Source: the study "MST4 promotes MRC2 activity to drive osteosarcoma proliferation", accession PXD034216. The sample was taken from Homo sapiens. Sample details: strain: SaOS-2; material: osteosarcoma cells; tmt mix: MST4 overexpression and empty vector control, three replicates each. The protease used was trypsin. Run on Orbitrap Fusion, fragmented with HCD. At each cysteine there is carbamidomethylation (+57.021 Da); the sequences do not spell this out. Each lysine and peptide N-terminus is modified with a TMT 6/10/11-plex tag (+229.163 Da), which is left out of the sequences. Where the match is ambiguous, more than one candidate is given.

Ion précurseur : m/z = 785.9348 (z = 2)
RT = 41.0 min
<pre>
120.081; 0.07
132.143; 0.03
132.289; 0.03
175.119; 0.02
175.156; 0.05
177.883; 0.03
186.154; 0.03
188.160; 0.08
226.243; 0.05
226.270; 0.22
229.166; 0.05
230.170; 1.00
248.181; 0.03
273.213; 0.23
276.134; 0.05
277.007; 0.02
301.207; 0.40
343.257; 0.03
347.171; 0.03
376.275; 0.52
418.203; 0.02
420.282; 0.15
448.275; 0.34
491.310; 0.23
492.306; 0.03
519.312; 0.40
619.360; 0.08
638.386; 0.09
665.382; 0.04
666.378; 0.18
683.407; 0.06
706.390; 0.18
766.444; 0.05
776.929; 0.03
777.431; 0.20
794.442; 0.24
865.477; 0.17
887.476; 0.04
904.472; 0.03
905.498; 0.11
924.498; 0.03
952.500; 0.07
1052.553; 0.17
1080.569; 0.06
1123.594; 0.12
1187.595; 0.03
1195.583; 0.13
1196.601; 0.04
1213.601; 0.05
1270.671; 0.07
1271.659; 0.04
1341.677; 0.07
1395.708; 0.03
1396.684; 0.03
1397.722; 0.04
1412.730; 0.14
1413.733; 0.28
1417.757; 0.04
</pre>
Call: AFAFQASQDK
Estimated confidence: almost certain
Modifications: only the fixed ones
Calculated mass: 1569.8557 Da
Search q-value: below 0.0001
Neutral mass: 1569.855 Da
Assignments:
230.170	cleaved tag
376.275	y1
301.207	b1
519.312	b3
448.275	b2
794.442	b5
273.213	a1
491.310	y2
777.431	y5
666.378	b4
706.390	y4
865.477	b6
1052.553	y7
420.282	a2
1195.583	b9
1123.594	y8
905.498	y6
638.386	a4
619.360	y3
1270.671	y9
952.500	b7
120.081	Imm-F
1080.569	b8
766.444	a5
276.134	int FQ
887.476	y6-H2O
776.929	prec-H2O^2
347.171	int AFQ